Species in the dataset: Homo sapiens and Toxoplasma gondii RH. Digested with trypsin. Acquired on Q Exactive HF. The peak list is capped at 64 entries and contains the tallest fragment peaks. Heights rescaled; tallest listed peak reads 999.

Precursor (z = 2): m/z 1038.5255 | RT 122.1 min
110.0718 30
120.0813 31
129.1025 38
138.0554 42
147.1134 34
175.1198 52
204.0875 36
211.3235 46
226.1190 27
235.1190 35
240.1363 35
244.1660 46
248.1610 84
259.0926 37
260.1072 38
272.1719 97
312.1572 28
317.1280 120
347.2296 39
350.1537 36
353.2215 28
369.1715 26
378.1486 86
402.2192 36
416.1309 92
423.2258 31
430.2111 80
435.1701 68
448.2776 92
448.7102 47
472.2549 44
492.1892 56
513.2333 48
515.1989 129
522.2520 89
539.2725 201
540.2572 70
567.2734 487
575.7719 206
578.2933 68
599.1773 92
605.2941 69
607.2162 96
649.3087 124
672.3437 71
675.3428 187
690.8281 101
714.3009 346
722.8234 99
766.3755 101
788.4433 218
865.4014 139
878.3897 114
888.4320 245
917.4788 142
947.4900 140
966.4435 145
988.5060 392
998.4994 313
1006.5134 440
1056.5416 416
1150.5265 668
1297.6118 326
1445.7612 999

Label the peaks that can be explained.
* 1445.7612 = y14-CH4SO
* 1150.5265 = b11
* 567.2734 = b5
* 1006.5134 = parent-CH4SO++
* 1297.6118 = b12
* 575.7719 = b11++
* 865.4014 = b16++
* 649.3087 = b12++
* 317.1280 = b3
* 722.8234 = b13++
* 448.2776 = y4
* 248.1610 = y2
* 430.2111 = b4
* 540.2572 = b10++
* 513.2333 = internal-PTNAE
* 347.2296 = y3
* 260.1072 = b2
* 129.1025 = y1-H2O
* 402.2192 = a4
* 147.1134 = y1
* 120.0813 = imm F
* 110.0718 = imm H

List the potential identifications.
{"C[+57.0215]VGIHPTNAEAFM[+15.9949]ALTVTK": "90%"}